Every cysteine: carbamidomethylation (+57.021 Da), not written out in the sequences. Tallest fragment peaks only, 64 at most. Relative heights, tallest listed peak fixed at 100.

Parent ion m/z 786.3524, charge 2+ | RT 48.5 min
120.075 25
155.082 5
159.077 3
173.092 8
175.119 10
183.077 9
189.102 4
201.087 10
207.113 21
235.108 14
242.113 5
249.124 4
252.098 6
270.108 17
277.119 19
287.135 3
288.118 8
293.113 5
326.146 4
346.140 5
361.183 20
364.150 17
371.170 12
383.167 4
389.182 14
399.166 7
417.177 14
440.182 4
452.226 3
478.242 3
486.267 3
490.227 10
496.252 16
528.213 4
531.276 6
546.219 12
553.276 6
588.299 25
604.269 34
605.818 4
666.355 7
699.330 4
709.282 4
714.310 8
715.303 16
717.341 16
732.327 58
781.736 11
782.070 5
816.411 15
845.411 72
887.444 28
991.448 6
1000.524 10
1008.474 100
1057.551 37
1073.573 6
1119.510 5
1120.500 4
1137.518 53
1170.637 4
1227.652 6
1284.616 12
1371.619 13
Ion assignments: y1 at 175.119 | y3 at 361.183 | y4 at 490.227 | y5 at 604.269 | y6 at 732.327 | y7 at 845.411 | y8 at 1008.474 | y9 at 1137.518 | y11 at 1371.619 | b2 at 201.087 | b3 at 288.118 | y2-NH3 at 287.135 | y6-H2O at 714.310 | y6-NH3 at 715.303 | y8-NH3 at 991.448 | y9-H2O at 1119.510 | y9-NH3 at 1120.500 | b2-H2O at 183.077 | b3-H2O at 270.108 | b4-H2O at 417.177 | b5-H2O at 546.219 | b6-H2O at 709.282 | a2 at 173.092 | internal AS at 159.077 | internal SF-CO at 207.113 | internal SF at 235.108 | internal FE-CO at 249.124 | internal FE at 277.119 | internal EY at 293.113 | internal SFE-H2O at 346.140 | internal SFE at 364.150 | internal FEY at 440.182
Peptide matches:
1. EASFEYLQNEGER (0.99)
Chemical formula: C67H98N18O26 | Precursor mass error: +0.2 ppm | Share of listed intensity explained: 64% | Order not shown by the fragments: E1-A2, G11-E12
Probable second peptide in the scan: GAGTGGLGLAVEGPSEAK (2+, m/z 785.91): y5 at 531.276 | y6 at 588.299 | y7 at 717.341 | y8 at 816.411 | y9 at 887.444 | y10 at 1000.524 | y11 at 1057.551 | y12 at 1170.637 | y13 at 1227.652

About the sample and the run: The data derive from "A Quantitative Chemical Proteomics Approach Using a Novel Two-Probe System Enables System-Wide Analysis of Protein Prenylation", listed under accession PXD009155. The study's record names Homo sapiens and Mus musculus. For digestion, trypsin was used. Instrument | Q Exactive.